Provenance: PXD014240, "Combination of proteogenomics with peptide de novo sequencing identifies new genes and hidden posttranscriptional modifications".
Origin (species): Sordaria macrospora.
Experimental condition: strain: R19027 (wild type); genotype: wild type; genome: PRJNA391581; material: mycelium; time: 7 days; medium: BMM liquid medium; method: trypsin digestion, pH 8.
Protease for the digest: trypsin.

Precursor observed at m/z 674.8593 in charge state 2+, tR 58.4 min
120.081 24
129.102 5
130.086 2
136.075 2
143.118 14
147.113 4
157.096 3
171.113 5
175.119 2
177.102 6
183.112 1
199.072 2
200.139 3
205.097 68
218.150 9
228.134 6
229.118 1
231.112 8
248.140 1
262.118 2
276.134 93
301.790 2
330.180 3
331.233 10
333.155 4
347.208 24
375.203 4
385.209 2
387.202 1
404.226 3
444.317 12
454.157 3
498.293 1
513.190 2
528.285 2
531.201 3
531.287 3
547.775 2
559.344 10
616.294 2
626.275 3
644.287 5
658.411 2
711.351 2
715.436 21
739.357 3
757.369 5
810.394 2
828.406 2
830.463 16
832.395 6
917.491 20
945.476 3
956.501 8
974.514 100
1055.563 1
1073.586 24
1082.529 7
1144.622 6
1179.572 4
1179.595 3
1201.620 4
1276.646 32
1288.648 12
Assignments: imm(F) 120.081; y1-H2O 129.102; y1-NH3 130.086; internal AV-CO 143.118; y1 147.113; internal VG 157.096; internal AV 171.113; a2 177.102; y2-H2O 200.139; b2 205.097; y2 218.150; internal GAV 228.134; internal DL 229.118; a3 248.140; b3 276.134; y3 331.233; a4 347.208; b4 375.203; internal GVDL 385.209; y4 444.317; y11-H2O^2+ 528.285; y5 559.344; y6 658.411; y7 715.436; y8 830.463; y9 917.491; y10-H2O 956.501; y10 974.514; y11-H2O 1055.563; y11 1073.586; y12 1144.622
Ranking:
1. FGAVGSDGVDLLAK [confident]
Mods: none; Intensity explained: 78%; Bonds covered: 12 of 13; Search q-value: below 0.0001; Protein's organism: Sordaria macrospora; Measured neutral mass: 1347.704 Da